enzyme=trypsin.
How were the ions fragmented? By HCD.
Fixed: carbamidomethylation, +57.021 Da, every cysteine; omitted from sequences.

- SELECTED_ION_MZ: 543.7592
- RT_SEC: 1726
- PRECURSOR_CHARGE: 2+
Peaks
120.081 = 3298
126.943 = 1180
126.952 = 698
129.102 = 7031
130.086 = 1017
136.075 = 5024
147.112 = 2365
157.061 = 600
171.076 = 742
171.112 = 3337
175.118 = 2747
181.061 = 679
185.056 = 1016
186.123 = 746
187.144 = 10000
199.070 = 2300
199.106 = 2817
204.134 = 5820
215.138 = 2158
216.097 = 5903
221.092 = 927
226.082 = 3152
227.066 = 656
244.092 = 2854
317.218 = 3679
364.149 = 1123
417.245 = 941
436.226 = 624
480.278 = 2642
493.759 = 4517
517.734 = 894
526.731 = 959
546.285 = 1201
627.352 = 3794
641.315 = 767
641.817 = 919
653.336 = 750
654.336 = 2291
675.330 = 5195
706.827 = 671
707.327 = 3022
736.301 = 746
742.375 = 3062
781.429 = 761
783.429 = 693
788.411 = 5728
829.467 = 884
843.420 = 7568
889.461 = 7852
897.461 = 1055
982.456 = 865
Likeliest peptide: NETDFYLGK [confident]
Theoretical neutral mass: 1085.5029 Da
Precursor error: +0.8 ppm
Share of listed intensity explained: 46%
Backbone bonds with an ion: 7 of 8
Neutral mass: 1085.504 Da
Annotated peaks:
843.420,y(7)
129.102,y(1)-H2O
216.097,a(2)
204.134,y(2)
136.075,Y immonium
627.352,y(5)
317.218,y(3)
120.081,F immonium
226.082,b(2)-H2O
742.375,y(6)
244.092,b(2)
480.278,y(4)
147.112,y(1)
364.149,int TDF
130.086,y(1)-NH3
186.123,y(2)-H2O
227.066,b(2)-NH3
Probable second peptide in the scan: TPTLEELER, charge 2, m/z 544.29; its peaks: y(1) 175.118, b(2) 199.106, y(3) 417.245, y(4) 546.285, y(5) 675.330, y(6) 788.411, y(7) 889.461